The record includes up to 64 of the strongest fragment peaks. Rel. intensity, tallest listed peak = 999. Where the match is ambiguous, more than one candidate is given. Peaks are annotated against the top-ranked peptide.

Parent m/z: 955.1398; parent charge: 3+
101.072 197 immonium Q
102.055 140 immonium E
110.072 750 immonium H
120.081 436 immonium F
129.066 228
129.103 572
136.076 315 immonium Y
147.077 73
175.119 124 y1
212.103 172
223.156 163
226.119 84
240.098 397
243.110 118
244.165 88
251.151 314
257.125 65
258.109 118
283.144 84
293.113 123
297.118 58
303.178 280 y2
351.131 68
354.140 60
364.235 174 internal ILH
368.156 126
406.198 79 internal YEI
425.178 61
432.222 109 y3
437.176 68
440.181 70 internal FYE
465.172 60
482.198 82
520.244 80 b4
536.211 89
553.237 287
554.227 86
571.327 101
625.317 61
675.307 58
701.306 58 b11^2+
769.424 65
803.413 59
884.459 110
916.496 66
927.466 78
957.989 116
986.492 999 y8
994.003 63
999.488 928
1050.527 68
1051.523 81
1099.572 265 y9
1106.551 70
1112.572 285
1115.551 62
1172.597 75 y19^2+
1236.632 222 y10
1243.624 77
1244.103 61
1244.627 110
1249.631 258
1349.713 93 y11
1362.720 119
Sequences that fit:
* FN[Deamidated]KEQQN[Deamidated]AFYEILHLPNLTEEQR | 0.55
* FN[Deamidated]KEQQ[Deamidated]NAFYEILHLPNLTEEQR | 0.15
* FN[Deamidated]KEQ[Deamidated]QNAFYEILHLPNLTEEQR | 0.15
From protein: Immunoglobulin G-binding protein A (spa, P38507)
Protein positions: 274-296
Neutral mass: 2862.398 Da

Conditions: The sample originates from Homo sapiens. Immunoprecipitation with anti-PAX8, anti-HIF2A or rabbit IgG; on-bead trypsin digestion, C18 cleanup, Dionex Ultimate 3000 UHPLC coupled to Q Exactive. Experimental condition: material: cells; health: clear cell renal cell carcinoma; treatment: rabbit IgG control pull-down. Peptides were produced with trypsin as the protease. Measured on Q Exactive (HCD).